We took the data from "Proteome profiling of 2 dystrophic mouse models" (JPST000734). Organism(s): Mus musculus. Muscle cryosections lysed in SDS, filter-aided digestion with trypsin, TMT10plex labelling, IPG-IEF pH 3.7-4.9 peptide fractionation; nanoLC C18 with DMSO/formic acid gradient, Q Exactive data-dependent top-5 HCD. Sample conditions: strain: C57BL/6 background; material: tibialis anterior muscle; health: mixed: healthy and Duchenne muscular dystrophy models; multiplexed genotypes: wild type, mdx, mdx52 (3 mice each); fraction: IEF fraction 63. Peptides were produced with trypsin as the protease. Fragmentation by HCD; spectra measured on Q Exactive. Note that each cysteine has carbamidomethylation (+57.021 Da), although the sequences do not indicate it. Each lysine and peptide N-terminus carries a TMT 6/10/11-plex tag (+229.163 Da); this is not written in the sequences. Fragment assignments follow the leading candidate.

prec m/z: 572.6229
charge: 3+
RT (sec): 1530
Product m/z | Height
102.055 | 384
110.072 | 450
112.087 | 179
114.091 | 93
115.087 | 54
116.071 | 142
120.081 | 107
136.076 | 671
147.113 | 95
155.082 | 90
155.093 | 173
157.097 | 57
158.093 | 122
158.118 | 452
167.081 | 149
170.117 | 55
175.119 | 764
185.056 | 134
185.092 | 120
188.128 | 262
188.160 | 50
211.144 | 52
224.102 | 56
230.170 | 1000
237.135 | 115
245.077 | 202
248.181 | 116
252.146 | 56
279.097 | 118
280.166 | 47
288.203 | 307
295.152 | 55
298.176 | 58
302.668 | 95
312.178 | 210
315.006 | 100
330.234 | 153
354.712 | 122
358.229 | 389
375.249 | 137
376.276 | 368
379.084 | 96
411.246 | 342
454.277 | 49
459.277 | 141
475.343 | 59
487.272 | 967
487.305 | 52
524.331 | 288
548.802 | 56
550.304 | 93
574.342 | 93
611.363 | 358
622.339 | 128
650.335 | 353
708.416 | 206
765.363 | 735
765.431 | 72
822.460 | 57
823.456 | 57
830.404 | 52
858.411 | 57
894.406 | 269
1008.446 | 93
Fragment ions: 175.119 = y1; 312.178 = y2; 411.246 = y3; 524.331 = y4; 611.363 = y5; 708.416 = y6; 354.712 = y6++; 765.431 = y7; 822.460 = y8; 358.229 = b1; 487.272 = b2; 650.335 = b3; 765.363 = b4; 894.406 = b5; 1008.446 = b7; 158.093 = y1-NH3; 295.152 = y2-NH3; 330.234 = a1; 459.277 = a2; 622.339 = a3; 155.082 = int(GP); 157.097 = int(PS-CO); 167.081 = int(PS-H2O); 185.092 = int(PS); 237.135 = int(VH); 245.077 = int(DE); 279.097 = int(YD); 280.166 = int(PSI-H2O); 298.176 = int(PSI); 102.055 = E immonium; 110.072 = H immonium; 112.087 = R-NH3 immonium; 136.076 = Y immonium; 230.170 = whole tag; 823.456 = y8 isotope
Best candidate: QEYDEGGPSIVHR
Reliability: 99%
Alternative assignments: nothing close
Mods: only the fixed ones | Theoretical neutral mass: 1714.8478 Da | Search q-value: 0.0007 | Observed mass: 1714.847 Da | Residues the ladder does not order: none